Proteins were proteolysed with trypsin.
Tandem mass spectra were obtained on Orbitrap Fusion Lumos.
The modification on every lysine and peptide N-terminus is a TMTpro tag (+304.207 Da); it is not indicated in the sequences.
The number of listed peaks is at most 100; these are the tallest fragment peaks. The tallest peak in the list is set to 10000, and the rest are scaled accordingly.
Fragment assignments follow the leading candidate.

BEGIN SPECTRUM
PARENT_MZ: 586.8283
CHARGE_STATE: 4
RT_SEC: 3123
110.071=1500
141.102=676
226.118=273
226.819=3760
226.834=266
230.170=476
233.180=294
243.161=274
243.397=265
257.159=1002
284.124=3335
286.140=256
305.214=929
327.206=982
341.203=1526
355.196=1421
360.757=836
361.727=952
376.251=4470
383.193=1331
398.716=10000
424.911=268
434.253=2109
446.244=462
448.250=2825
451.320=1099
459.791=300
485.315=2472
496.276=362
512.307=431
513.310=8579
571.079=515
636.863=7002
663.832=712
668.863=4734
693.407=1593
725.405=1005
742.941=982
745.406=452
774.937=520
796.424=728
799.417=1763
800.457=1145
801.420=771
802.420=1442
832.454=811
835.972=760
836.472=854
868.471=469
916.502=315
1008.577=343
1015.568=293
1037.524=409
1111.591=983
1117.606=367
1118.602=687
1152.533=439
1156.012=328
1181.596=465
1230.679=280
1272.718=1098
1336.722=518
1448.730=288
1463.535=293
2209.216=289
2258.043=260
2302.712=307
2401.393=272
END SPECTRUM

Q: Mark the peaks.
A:
* 360.757 = y3(2+)
* 1336.722 = y8
* 668.863 = y8(2+)
* 446.244 = y8(3+)
* 725.405 = y9(2+)
* 774.937 = y10(2+)
* 832.454 = y11(2+)
* 916.502 = y13(2+)
* 376.251 = b1
* 513.310 = b2
* 257.159 = b2(2+)
* 341.203 = b4(2+)
* 796.424 = b5
* 398.716 = b5(2+)
* 448.250 = b6(2+)
* 1008.577 = b7
* 1272.718 = y8-CH4SO
* 636.863 = y8-CH4SO(2+)
* 693.407 = y9-CH4SO(2+)
* 742.941 = y10-CH4SO(2+)
* 800.457 = y11-CH4SO(2+)
* 485.315 = a2
* 226.118 = int. PQ
* 284.124 = int. PAD
* 286.140 = int. ADV
* 383.193 = int. PADV
* 496.276 = int. PADVL
* 110.071 = imm H
* 305.214 = cleaved tag

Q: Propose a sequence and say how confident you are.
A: AHPADVLPQEM[Oxidation]DKLR
P(correct): 0.99

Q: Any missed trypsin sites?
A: Missed cleavages: 1; C-terminal to K13.

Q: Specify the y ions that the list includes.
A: y3, y8, y9, y10, y11 and y13.

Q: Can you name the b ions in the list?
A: b1, b2, b4, b5, b6 and b7.

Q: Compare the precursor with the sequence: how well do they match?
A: m/z calculated: 586.8289. Resulting error: -1.1 ppm.